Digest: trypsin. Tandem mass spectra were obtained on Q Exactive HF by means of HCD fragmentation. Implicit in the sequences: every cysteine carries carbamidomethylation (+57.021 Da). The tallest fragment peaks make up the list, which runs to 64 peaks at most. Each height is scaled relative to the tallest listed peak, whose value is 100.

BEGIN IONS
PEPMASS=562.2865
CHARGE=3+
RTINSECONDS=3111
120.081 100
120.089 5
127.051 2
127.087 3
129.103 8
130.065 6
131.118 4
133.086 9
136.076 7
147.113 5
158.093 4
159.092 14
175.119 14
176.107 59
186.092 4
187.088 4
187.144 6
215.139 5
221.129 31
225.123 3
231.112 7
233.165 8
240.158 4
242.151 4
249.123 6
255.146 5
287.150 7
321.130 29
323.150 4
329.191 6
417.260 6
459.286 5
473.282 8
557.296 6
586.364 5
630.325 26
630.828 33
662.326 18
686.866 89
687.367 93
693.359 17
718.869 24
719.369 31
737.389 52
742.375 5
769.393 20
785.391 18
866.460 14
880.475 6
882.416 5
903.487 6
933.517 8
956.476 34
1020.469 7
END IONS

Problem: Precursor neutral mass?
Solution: 1683.838 Da [(m/z − 1.00728) × 3].

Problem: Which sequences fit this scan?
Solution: FTLFRPFNWM[+15.9949]GPR
Conf.: 0.99
Competing matches: nothing close

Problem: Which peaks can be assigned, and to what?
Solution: 120.081 imm. F, 158.093 y1-NH3, 159.092 imm. W, 175.119 y1, 221.129 a2, 231.112 b2-H2O, 249.123 b2, 255.146 y2-NH3, 329.191 y3, 417.260 internal-LFR, 630.325 y10-CH4SO²⁺, 630.828 y10-CH4SO²⁺ M+1, 662.326 y10²⁺, 686.866 y11-CH4SO²⁺, 687.367 y11-CH4SO²⁺ M+1, 718.869 y11²⁺, 719.369 y11²⁺ M+1, 737.389 y12-CH4SO²⁺, 769.393 y12²⁺, 956.476 y8-CH4SO, 1020.469 y8

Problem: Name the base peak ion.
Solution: mz=120.081; ion=imm. F; description=the immonium ion of phenylalanine

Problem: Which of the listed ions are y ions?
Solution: y1, y3, y8, y10, y11 and y12.

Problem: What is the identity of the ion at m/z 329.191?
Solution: m/z 329.191 represents y3, namely the last 3 residues (GPR), charge 1+.